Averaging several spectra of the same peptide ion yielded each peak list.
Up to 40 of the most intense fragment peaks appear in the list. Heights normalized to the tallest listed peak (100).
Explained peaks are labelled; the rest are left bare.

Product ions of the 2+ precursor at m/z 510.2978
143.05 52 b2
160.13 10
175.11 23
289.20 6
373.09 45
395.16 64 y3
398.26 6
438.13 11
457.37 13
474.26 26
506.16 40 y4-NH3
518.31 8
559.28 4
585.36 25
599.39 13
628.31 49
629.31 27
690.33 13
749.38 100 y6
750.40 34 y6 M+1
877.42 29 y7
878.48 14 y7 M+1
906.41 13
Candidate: AAQLLQTFK
Estimated confidence: strong
Other possibilities: nothing close
Molecular formula: C47H78N12O13
Matched intensity: 53%

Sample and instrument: This one is from Zea mays. The method of fragmentation was HCD. MS2 resolution: low (0.5 m/z tolerance).